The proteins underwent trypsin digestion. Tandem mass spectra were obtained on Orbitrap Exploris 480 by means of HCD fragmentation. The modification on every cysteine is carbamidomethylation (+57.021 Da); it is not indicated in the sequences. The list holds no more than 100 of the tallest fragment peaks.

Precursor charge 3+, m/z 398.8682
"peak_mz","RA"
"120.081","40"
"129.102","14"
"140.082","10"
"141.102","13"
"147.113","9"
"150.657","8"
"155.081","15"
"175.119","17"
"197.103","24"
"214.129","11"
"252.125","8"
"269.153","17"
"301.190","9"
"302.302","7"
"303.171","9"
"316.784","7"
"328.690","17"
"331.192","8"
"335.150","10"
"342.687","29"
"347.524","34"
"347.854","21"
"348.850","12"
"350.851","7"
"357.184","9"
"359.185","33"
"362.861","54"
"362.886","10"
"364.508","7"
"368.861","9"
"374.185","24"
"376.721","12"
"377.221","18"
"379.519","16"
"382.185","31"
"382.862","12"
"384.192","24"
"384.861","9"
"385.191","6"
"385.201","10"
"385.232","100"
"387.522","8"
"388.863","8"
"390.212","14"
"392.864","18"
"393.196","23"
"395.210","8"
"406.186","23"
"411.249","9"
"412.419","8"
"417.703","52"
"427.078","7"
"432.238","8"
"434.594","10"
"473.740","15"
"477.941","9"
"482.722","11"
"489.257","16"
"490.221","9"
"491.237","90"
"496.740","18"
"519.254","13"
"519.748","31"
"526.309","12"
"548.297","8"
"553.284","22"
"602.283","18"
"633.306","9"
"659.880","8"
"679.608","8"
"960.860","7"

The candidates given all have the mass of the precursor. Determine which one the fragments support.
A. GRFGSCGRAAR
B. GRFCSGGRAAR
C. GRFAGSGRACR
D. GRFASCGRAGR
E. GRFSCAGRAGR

Option: C; peptide: GRFAGSGRACR. Matching b and y ions: 4 for A, 4 for B, 11 for C, 6 for D and 5 for E.

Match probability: 0.99
Annotation:
175.119 → y1 +R
335.150 → y2 +C
406.186 → y3 +A
382.185 → y7²⁺
417.703 → y8²⁺ +A
491.237 → y9²⁺ +F
214.129 → b2 +GR
432.238 → b4 +FA
489.257 → b5 +G
633.306 → b7 +SG
395.210 → b8²⁺ +R
602.283 → y5-NH3
482.722 → y9-NH3²⁺
197.103 → b2-NH3
392.864 → precursor-H2O³⁺
393.196 → precursor-NH3³⁺
120.081 → Imm-F